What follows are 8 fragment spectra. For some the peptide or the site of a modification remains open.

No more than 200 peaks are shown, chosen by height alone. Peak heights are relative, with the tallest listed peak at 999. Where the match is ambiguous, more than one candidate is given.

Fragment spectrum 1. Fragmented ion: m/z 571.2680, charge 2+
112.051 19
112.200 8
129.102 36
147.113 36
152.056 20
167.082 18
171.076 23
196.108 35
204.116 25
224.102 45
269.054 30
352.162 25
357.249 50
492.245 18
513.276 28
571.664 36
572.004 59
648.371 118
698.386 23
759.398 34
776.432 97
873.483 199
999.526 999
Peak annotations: 129.102 -> y1-H2O, 147.113 -> y1, 171.076 -> b2-H3PO4, 269.054 -> b2, 357.249 -> y3, 648.371 -> y6, 759.398 -> y7-NH3, 776.432 -> y7, 873.483 -> y8
Candidate: TS[Phospho]PQGSFPLK
Confidence: 0.90
Alternatives: T[Phospho]SPQGSFPLK (prob. 0.10)
The fragments leave the site open.

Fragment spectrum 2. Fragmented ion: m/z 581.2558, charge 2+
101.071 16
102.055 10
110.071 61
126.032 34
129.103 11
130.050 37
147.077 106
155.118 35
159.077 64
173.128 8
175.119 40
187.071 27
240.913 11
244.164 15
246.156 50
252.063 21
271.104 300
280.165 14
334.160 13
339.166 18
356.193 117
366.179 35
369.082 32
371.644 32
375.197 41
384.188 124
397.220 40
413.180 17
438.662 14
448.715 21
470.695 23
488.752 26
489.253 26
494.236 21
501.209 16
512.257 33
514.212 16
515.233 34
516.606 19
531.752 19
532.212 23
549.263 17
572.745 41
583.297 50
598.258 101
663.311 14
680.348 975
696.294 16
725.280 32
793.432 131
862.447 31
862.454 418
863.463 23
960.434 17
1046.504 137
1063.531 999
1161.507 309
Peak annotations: 102.055 -> immonium E, 110.071 -> immonium H, 175.119 -> y1, 246.156 -> y2, 271.104 -> b3-H3PO4, 369.082 -> b3, 375.197 -> y3, 384.188 -> b4-H3PO4, 397.220 -> y7^2, 488.752 -> y9-H3PO4^2, 489.253 -> y9-H3PO4^2 isotope, 512.257 -> y4, 572.745 -> precursor-NH3^2, 583.297 -> y5, 680.348 -> y6, 793.432 -> y7, 862.454 -> y8-H3PO4, 863.463 -> y8-H3PO4 isotope, 960.434 -> y8, 1161.507 -> precursor
Candidate: SNS[Phospho]LPAHEAR
Confidence: 0.99

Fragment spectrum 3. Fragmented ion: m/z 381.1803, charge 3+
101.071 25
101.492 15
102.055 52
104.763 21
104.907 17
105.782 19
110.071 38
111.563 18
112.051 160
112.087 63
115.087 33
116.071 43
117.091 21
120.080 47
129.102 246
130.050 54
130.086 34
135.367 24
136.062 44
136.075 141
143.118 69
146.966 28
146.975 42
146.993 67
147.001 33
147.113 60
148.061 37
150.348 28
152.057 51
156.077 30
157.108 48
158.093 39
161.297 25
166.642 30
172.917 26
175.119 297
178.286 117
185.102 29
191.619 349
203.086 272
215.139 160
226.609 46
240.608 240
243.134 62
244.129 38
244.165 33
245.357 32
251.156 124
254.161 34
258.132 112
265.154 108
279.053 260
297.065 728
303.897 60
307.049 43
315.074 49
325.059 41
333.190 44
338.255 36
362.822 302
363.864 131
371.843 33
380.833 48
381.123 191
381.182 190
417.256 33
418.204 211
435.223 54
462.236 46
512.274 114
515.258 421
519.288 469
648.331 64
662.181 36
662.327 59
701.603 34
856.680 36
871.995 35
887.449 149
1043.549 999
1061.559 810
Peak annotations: 112.087 -> immonium R-NH3, 120.080 -> immonium F, 157.108 -> b2^2, 158.093 -> y1-NH3, 175.119 -> y1, 191.619 -> b3-H3PO4^2, 240.608 -> b3^2, 258.132 -> y5^2, 265.154 -> b4-H3PO4^2, 381.182 -> precursor^3, 418.204 -> y4, 435.223 -> b8-H3PO4^2, 515.258 -> y5, 662.327 -> y6, 887.449 -> y8-H3PO4
Candidate: RRS[Phospho]FPGADR
Confidence: 0.99

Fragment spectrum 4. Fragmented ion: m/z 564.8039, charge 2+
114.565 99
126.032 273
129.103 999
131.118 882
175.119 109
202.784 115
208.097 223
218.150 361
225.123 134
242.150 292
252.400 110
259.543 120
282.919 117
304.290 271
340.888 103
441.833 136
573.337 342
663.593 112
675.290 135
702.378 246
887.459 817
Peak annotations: 129.103 -> y1-H2O, 218.150 -> y2, 225.123 -> b2-NH3, 242.150 -> b2, 573.337 -> y6, 702.378 -> y7, 887.459 -> y9
Candidate: LQGQEGANIAK
Confidence: 0.90

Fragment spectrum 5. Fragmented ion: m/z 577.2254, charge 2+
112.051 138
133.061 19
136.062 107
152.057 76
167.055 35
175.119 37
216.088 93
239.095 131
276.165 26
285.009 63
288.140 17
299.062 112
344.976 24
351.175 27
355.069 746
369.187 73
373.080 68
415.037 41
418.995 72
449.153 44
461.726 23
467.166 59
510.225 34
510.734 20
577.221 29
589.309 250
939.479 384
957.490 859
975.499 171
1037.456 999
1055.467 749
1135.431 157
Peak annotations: 175.119 -> y1, 276.165 -> y2, 369.187 -> b3-H3PO4, 449.153 -> b3-H2O, 467.166 -> b3, 589.309 -> y5-H3PO4
Candidate: ERT[Phospho]PS[Phospho]FTR
Confidence: 0.85
Alternatives: something unlisted (prob. 0.15)

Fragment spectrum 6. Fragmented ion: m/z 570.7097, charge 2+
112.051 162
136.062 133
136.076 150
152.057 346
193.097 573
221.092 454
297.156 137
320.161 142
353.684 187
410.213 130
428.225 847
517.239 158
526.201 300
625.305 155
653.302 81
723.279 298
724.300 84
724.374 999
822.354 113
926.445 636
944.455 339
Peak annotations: 136.076 -> immonium Y, 193.097 -> a2, 221.092 -> b2, 320.161 -> b3, 428.225 -> y4-H3PO4, 517.239 -> b5-H3PO4, 526.201 -> y4, 723.279 -> y6-H3PO4, 822.354 -> y7-H3PO4
Candidate: GYVS[Phospho]QPS[Phospho]SR
Confidence: 0.45
Alternatives: GYVS[Phospho]QPSS[Phospho]R (prob. 0.40)
The fragments leave the site open.

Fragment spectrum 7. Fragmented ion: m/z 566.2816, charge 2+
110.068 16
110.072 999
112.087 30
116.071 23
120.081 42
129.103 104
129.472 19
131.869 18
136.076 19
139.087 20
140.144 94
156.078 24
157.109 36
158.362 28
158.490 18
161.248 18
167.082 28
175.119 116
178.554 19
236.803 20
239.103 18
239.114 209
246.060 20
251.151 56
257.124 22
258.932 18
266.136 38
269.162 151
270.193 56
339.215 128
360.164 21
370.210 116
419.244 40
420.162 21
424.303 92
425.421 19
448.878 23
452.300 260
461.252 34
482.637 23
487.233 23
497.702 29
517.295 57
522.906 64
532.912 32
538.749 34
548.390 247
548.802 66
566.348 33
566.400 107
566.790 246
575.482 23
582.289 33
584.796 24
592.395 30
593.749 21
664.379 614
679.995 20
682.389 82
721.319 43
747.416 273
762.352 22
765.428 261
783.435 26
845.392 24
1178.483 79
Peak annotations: 110.072 -> immonium H, 112.087 -> immonium R-NH3, 239.114 -> int TH, 251.151 -> y2-H2O, 269.162 -> y2, 270.193 -> b2, 339.215 -> b3-H3PO4, 370.210 -> y3, 420.162 -> b3-NH3, 452.300 -> b4-H3PO4, 517.295 -> precursor-H3PO4^2, 582.289 -> y5, 664.379 -> b6-H3PO4, 762.352 -> b6, 765.428 -> b7-H3PO4, 845.392 -> b7-H2O
Candidate: RIS[Phospho]IPDTHL
Confidence: 0.99

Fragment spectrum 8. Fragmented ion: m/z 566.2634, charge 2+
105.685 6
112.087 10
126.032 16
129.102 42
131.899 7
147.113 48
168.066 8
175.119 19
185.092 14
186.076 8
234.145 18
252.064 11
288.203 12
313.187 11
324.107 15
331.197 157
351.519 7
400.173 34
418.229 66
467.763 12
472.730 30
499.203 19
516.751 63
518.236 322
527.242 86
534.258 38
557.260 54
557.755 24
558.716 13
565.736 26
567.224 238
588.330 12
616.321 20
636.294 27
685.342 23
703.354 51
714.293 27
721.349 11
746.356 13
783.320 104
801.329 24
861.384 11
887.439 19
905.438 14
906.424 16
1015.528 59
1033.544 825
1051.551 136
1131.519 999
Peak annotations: 112.087 -> immonium R-NH3, 129.102 -> y1-H2O, 147.113 -> y1, 234.145 -> y2, 313.187 -> y3-H2O, 324.107 -> b2, 331.197 -> y3, 418.229 -> y4, 557.260 -> precursor-H2O^2, 557.755 -> precursor-NH3^2, 616.321 -> b6-H3PO4, 703.354 -> b7-H3PO4, 714.293 -> b6, 783.320 -> b7-H2O, 801.329 -> b7, 887.439 -> b9-H3PO4, 1131.519 -> precursor
Candidate: RS[Phospho]GSFVSPSK
Confidence: 0.80
Alternatives: RSGS[Phospho]FVSPSK (prob. 0.20)
The fragments leave the site open.

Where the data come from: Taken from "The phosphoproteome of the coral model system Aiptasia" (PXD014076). Sample from Exaiptasia diaphana. Conditions of this sample: material: whole anemones; extract: TiO2 phosphopeptide enrichment after high pH fractionation. Enzymatic digestion was performed using trypsin. Charge deconvolution was applied to those fragments whose charge was readable.